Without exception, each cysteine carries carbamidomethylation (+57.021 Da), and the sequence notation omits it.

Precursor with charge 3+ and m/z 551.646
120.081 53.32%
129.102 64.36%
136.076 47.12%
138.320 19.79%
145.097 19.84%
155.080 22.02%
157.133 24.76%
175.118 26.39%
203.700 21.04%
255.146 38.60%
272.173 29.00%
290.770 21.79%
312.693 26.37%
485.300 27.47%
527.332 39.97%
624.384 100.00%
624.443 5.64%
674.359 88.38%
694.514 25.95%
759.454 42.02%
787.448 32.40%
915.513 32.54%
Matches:
#1 ALRDFALQNPGVVPR (prob. 0.99)
PTMs: none; Chemical formula: C74H121N23O20; Monoisotopic mass: 1651.9158 Da; Intensity explained: 69%; Cleavages seen: 7 of 14; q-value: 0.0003; From protein: Insulin-like growth factor-binding protein complex acid labile subunit (Igfals, P35859); Position in protein: 545-559; Order taken from the database: A1-A6, G11-V13
What each peak is: 175.118: y1 | 272.173: y2 | 527.332: y5 | 624.384: y6 | 312.693: y6++ | 674.359: b6 | 787.448: b7 | 915.513: b8 | 255.146: y2-NH3 | 157.133: a2 | 759.454: a7 | 155.080: internal PG | 120.081: imm F

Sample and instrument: The analysed material came from Rattus rattus. Sample conditions: material: limb bone; extract: acid-insoluble guanidine hydrochloride extract. Enzyme used for proteolysis: trypsin. Recorded on Q Exactive HF.